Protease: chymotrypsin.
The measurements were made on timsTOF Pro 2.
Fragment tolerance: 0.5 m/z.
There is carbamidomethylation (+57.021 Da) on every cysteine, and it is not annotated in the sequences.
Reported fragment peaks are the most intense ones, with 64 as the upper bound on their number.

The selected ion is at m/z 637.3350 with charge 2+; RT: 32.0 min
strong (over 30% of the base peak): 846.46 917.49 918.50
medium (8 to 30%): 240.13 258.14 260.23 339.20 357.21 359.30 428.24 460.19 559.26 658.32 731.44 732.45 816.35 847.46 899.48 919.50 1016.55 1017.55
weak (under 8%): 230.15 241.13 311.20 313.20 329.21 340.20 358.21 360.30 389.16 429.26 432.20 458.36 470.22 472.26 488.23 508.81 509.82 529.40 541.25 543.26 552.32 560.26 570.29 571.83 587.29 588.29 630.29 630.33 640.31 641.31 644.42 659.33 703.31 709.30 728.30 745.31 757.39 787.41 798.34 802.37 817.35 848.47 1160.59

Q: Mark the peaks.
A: y2 +KL 260.23 | y3 +V 359.30 | y4 +V 458.36 | y5 +A 529.40 | y6 +D 644.42 | y7 +S 731.44 | y8 +D 846.46 | y9 +A 917.49 | y10 +V 1016.55 | y10^2 508.81 | y11^2 +S 552.32 | y12 +G 1160.59 | b3 +[+42.0106]-AGS 258.14 | b4 +V 357.21 | b5 +A 428.24 | b6 +D 543.26 | b7 +S 630.29 | b8 +D 745.31 | b9 +A 816.35 | y9-H2O 899.48 | b3-H2O 240.13 | b4-H2O 339.20 | b9-H2O 798.34 | a3 230.15 | a4 329.21 | b4 M+1 358.21 | b5 M+1 429.26 | y7 M+1 732.45 | b9 M+1 817.35 | y8 M+1 847.46 | y9 M+1 918.50 | y10 M+1 1017.55

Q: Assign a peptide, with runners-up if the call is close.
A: [+42.0106]-AGSVADSDAVVKL
ID confidence: confident
Also possible: nothing close

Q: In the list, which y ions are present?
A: y2, y3, y4, y5, y6, y7, y8, y9, y10, y11 and y12.

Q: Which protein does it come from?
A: Galectin-related protein (LGALSL, Q3ZCW2), residues 2 to 14.

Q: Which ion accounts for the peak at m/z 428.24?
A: The identity of the m/z 428.24 peak is b5: the first 5 residues (AGSVA), charge 1+.

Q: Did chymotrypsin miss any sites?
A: None were missed.